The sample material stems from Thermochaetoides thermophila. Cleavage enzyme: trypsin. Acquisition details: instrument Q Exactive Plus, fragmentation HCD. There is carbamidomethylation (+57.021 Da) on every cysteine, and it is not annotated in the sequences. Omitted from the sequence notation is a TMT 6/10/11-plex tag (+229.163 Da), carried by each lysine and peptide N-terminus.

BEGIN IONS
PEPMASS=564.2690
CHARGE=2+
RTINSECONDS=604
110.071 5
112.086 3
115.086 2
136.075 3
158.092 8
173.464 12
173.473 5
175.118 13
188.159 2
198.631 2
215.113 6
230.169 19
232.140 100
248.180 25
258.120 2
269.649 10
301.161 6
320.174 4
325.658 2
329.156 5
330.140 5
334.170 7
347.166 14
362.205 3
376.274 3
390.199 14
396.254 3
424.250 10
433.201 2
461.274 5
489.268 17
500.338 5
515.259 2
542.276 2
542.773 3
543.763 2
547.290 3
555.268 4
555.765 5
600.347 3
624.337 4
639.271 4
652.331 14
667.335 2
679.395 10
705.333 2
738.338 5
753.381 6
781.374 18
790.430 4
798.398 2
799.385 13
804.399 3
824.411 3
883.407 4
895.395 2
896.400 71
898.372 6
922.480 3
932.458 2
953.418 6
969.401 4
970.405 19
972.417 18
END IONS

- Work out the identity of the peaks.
  175.118 = y1 | 232.140 = y2 | 347.166 = y3 | 639.271 = y5 | 738.338 = y6 | 390.199 = b1 | 489.268 = b2 | 652.331 = b3 | 781.374 = b4 | 896.400 = b5 | 953.418 = b6 | 158.092 = y1-NH3 | 215.113 = y2-NH3 | 329.156 = y3-H2O | 330.140 = y3-NH3 | 362.205 = a1 | 461.274 = a2 | 624.337 = a3 | 753.381 = a4 | 555.268 = precursor-H2O^2+ | 112.086 = immonium R-NH3 | 136.075 = immonium Y | 230.169 = tag ion | 555.765 = precursor-H2O^2+ isotope

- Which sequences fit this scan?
  CVYEN[+0.9840]GR
Assignment confidence: confident

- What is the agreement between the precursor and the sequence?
  Compared with the calculated m/z (564.2713), the error amounts to -4.0 ppm.

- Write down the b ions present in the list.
  b1, b2, b3, b4, b5 and b6.

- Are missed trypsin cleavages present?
  The peptide contains none.